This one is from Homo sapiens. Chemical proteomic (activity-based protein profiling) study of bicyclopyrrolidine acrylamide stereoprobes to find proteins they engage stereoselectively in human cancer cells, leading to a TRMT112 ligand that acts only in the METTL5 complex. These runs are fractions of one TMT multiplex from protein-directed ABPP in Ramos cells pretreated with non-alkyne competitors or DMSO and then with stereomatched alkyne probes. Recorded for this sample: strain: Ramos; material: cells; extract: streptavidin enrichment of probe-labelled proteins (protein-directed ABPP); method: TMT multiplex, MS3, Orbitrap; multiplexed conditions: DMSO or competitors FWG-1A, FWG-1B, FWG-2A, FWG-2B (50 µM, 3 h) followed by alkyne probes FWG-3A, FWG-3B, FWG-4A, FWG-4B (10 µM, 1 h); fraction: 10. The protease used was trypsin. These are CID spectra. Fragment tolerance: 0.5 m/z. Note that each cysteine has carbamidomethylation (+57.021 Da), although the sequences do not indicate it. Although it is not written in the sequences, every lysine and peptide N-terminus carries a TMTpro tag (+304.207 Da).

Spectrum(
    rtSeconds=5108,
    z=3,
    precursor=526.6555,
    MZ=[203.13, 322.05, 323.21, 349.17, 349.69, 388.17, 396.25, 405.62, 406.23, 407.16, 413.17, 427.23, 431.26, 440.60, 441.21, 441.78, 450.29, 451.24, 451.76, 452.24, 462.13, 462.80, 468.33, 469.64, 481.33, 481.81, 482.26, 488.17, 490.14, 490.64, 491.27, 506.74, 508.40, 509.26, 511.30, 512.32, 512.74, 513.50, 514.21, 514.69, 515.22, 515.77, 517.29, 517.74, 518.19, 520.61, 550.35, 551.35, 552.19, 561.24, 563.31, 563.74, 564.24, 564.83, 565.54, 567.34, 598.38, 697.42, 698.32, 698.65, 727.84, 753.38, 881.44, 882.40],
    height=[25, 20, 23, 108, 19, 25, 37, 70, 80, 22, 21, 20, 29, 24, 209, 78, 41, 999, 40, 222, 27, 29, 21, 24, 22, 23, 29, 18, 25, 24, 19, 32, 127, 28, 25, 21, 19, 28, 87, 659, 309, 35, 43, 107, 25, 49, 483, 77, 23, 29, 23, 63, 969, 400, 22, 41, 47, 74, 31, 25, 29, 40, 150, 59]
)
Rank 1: YVSVGAFVK - secure, 99%
Formula: C63[13C]14H122N12[15N]4O18 | Mass error: -1.7 ppm | Backbone bonds with an ion: 8 of 8 | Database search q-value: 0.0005 | Protein: Transmembrane protein 222 (TMEM222, Q9H0R3) | Protein positions: 178-186 | Observed mass: 1576.945 Da
Fragment annotation: [(451.24, "y1"), (564.24, "b8^2"), (514.69, "b7^2"), (550.35, "y2"), (441.21, "b6^2"), (881.44, "b6"), (349.17, "y3^2"), (406.23, "b5^2"), (551.35, "y2 13C"), (697.42, "y3"), (882.40, "b6 13C"), (567.34, "b2"), (753.38, "b4"), (698.32, "y3 13C"), (462.80, "y6^2"), (468.33, "b1")]